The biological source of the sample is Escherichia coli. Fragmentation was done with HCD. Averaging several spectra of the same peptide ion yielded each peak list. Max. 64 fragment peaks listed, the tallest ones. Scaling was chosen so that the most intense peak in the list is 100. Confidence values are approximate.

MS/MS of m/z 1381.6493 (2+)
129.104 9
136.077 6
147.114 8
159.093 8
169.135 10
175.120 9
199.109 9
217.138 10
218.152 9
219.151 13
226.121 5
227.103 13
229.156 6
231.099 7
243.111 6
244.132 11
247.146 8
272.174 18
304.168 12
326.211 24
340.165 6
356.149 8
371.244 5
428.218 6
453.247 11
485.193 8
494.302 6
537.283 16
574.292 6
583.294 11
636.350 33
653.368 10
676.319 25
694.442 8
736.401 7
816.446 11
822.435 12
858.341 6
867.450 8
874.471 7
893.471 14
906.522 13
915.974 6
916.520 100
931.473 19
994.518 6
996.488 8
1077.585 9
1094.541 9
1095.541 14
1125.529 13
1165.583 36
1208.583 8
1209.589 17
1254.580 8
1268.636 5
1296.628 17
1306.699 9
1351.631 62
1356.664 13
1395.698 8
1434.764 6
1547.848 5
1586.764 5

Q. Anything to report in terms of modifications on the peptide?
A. Yes, it is modified: oxidation on M13.

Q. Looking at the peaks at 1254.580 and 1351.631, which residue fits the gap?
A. The match is proline (P): gap 97.051, residue mass 97.053.

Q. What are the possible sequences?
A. NATHLVWATGGGM[Oxidation]VPEEEMNQYLAK
Match confidence: 0.98

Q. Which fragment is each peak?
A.
m/z 129.104: y1-H2O+
m/z 136.077: imm. Y
m/z 147.114: y1+
m/z 159.093: imm. W
m/z 218.152: y2+
m/z 356.149: internal PEE
m/z 485.193: internal PEEE
m/z 494.302: y4+
m/z 537.283: b5+
m/z 574.292: b12-H2O++
m/z 583.294: b12++
m/z 636.350: b6+
m/z 736.401: y6+
m/z 822.435: b7+
m/z 867.450: y7+
m/z 893.471: b8+
m/z 994.518: b9+
m/z 996.488: y8+
m/z 1125.529: y9+
m/z 1165.583: b12+
m/z 1254.580: y10+
m/z 1351.631: y11+

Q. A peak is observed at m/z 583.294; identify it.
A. The ion b12++ gives the peak at m/z 583.294; it corresponds to the first 12 residues (NATHLVWATGGG), charge 2+.